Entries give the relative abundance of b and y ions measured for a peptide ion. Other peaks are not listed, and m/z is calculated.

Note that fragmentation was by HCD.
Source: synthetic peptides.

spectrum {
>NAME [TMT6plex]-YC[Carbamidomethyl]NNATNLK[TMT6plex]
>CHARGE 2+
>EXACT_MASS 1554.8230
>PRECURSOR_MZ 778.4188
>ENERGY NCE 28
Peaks
376.276, 999 y1;
393.234, 789 b1;
489.360, 340 y2;
553.264, 200 b2;
603.403, 370 y3;
667.307, 340 b3;
704.450, 420 y4;
781.350, 450 b4;
852.387, 370 b5;
889.530, 370 y6;
953.435, 290 b6;
1003.573, 330 y7;
1067.478, 250 b7;
1163.604, 659 y8;
1180.562, 490 b8
}

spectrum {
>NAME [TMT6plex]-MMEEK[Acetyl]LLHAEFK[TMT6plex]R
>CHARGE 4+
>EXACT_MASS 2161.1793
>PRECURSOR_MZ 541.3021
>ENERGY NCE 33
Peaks
175.119, 70 y1;
339.533, 180 y6+++;
340.226, 80 y3++;
361.211, 70 b1;
377.228, 100 y7+++;
404.748, 50 y4++;
414.922, 60 y8+++;
440.266, 300 y5++;
460.725, 90 b5++;
471.624, 120 y9+++;
492.251, 120 b2;
508.796, 999 y6++;
514.638, 30 y10+++;
517.267, 20 b6++;
565.338, 989 y7++;
601.333, 20 y12+++;
621.294, 170 b3;
621.880, 679 y8++;
642.338, 20 b8++;
663.363, 40 b12+++;
706.932, 150 y9++;
742.378, 20 b10++;
750.336, 170 b4;
771.454, 60 y10++;
808.488, 10 y4;
835.975, 20 y11++;
879.525, 20 y5;
901.495, 10 y12++;
920.442, 200 b5;
1033.526, 90 b6;
1146.610, 30 b7
}

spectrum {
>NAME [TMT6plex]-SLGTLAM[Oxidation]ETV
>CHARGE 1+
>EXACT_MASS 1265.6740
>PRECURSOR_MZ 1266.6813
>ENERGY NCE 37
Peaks
219.134, 20 y2;
317.202, 509 b1;
430.286, 360 b2;
487.308, 400 b3;
588.355, 999 b4;
701.440, 729 b5;
772.477, 699 b6;
919.512, 40 b7
}

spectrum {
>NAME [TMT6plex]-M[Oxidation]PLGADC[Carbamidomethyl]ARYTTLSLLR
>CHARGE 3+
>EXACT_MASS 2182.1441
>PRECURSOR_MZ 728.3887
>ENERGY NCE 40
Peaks
175.119, 999 y1;
288.203, 100 y2;
301.205, 30 y5++;
377.206, 170 b1;
401.287, 60 y3;
488.319, 120 y4;
561.835, 20 y9++;
587.342, 40 b3;
597.354, 40 y10++;
601.403, 120 y5;
644.364, 50 b4;
677.369, 619 y11++;
702.451, 160 y6;
715.401, 40 b5;
734.882, 20 y12++;
798.912, 90 y14++;
803.499, 250 y7;
830.428, 60 b6;
855.454, 50 y15++;
891.939, 30 b14++;
903.980, 500 y16++;
966.562, 370 y8;
1193.700, 30 y10
}

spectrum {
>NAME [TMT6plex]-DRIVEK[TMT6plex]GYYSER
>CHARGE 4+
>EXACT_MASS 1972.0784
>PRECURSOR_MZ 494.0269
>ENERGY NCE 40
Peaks
175.119, 999 y1;
251.153, 375 b2++;
304.162, 83 y2;
345.197, 312 b1;
391.194, 270 y3;
419.596, 146 b7+++;
421.750, 146 b5++;
473.950, 250 b8+++;
528.305, 166 b9+++;
543.637, 146 y11+++;
554.257, 312 y4;
557.315, 125 b10+++;
566.303, 312 y7++;
600.330, 416 b11+++;
630.825, 458 y8++;
680.359, 333 y9++;
717.320, 104 y5;
736.901, 208 y10++;
774.342, 291 y6
}